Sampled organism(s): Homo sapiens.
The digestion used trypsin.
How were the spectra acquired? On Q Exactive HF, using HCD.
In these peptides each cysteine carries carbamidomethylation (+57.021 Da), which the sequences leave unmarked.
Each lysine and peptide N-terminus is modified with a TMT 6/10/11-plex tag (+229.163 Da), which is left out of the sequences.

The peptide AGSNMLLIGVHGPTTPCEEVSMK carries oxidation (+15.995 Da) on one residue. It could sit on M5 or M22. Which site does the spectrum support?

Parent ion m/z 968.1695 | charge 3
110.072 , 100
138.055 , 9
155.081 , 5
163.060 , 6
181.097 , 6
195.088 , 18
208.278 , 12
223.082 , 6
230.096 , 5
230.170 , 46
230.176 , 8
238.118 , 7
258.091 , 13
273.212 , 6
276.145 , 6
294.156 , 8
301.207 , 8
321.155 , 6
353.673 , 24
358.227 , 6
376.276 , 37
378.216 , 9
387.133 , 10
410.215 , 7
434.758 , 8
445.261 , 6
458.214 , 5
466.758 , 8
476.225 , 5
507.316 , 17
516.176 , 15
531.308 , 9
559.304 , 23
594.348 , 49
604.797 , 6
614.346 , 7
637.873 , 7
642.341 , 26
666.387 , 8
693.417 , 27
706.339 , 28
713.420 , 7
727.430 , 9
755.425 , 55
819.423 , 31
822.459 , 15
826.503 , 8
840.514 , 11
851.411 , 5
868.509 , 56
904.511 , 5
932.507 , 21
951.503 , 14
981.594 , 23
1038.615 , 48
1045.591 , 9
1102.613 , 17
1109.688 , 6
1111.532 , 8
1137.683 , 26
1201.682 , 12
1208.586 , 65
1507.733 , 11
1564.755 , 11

Site = M5; peptide = AGSNM(+15.99)LLIGVHGPTTPCEEVSMK. Compatible with y3 at 594.348, b6 at 819.423 and y8 at 1208.586: M5. Not compatible: M22.

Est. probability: 0.99
Marked peaks:
- y1, 376.28
- y2, 507.32
- y3, 594.35
- y4, 693.42
- y5, 822.46
- y6, 951.50
- y7, 1111.53
- y8, 1208.59
- y8++, 604.80
- y11, 1507.73
- y12, 1564.76
- y13++, 851.41
- b1, 301.21
- b2, 358.23
- b3, 445.26
- b4, 559.30
- b5, 706.34
- b6, 819.42
- b7, 932.51
- b8, 1045.59
- b9, 1102.61
- b10, 1201.68
- b5-CH4SO, 642.34
- b6-CH4SO, 755.43
- b7-CH4SO, 868.51
- b8-CH4SO, 981.59
- b9-CH4SO, 1038.62
- b10-CH4SO, 1137.68
- a1, 273.21
- a4, 531.31
- a7, 904.51
- internal-GP, 155.08
- internal-HG, 195.09
- internal-PC-CO, 230.10
- internal-PC, 258.09
- internal-GVH, 294.16
- internal-PCE, 387.13
- internal-PCEE, 516.18
- Imm-H, 110.07
- tag ion, 230.17